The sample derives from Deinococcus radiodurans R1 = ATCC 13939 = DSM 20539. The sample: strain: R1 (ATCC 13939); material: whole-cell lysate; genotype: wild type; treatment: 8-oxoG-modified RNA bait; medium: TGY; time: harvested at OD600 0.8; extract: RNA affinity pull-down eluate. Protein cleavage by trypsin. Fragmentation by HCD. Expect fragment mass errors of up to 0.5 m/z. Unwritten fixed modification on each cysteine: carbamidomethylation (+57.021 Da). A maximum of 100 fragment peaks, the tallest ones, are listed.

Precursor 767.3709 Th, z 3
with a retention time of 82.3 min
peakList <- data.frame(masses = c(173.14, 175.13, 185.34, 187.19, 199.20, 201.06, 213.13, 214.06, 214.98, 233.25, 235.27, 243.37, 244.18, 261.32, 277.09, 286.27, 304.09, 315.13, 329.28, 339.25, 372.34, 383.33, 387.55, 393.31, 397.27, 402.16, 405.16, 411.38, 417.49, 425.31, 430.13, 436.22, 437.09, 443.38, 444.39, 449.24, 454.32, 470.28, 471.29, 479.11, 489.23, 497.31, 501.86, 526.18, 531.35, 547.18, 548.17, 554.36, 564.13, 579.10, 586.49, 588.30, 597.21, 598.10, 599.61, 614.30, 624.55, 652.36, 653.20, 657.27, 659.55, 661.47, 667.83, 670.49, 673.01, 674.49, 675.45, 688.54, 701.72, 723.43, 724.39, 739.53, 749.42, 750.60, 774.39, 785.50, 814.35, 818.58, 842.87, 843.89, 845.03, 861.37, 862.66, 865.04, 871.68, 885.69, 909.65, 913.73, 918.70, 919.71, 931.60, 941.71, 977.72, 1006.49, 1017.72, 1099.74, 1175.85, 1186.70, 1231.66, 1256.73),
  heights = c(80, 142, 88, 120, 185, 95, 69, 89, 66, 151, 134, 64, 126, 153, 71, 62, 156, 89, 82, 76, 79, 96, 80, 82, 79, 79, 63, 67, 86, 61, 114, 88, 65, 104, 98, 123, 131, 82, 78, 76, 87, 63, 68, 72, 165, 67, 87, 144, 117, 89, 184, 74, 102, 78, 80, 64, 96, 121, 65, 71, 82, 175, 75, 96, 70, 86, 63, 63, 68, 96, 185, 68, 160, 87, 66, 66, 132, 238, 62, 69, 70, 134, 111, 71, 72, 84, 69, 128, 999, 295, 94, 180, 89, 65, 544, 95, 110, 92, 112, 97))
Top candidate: GENVQAAEAAGADVVGSDELIER (99%)
Modifications: none
Elemental formula: C94H154N28O39
Calculated monoisotopic mass: 2299.0928 Da
Precursor mass error: -0.8 ppm
Share of listed intensity explained: 29%
Bonds covered: 12 of 22
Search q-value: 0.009
Organism: Deinococcus radiodurans
Neutral mass: 2299.091 Da
Order taken from the database: G1-E2, N3-A7, E8-A10, G11-A12, D13-V14, E19-L20
Peak annotations: y1 175.13 | y2 304.09 | y3 417.49 | y5 659.55 | y6 774.39 | y7 861.37 | y8 918.70 | y9 1017.72 | y11 1231.66 | b2 187.19 | b7 670.49 | b10 941.71 | y2-H2O 286.27 | y10-NH3 1099.74 | b4-NH3 383.33 | y8 13C 919.71